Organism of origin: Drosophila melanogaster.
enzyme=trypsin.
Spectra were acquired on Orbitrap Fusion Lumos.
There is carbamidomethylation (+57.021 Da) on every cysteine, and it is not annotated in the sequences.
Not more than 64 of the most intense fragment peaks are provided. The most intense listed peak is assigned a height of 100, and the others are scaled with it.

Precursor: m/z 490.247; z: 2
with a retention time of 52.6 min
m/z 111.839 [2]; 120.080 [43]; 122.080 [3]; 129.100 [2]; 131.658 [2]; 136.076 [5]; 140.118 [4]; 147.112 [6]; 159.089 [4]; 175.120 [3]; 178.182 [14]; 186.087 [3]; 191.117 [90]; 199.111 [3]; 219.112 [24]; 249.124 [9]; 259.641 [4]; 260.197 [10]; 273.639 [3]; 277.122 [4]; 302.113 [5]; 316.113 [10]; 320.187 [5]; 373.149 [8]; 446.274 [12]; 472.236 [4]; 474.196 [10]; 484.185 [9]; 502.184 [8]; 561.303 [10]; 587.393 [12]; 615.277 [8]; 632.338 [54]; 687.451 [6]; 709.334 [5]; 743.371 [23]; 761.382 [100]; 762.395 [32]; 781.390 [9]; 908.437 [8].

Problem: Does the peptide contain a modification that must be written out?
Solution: No, none to report.

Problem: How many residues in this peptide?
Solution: 8 residues long.

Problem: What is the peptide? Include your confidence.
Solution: AFEADWLK (prob. 99%)

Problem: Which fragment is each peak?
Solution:
imm. F: 120.080
y1-H2O: 129.100
y1: 147.112
imm. W: 159.089
a2: 191.117
b2: 219.112
y2: 260.197
DW internal: 302.113
EAD internal: 316.113
ADW internal: 373.149
y3: 446.274
y4: 561.303
y5: 632.338
y6-H2O: 743.371
y6: 761.382
y7: 908.437

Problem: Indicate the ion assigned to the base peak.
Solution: That's y6 at m/z 761.382, in other words the last 6 residues (EADWLK), charge 1+.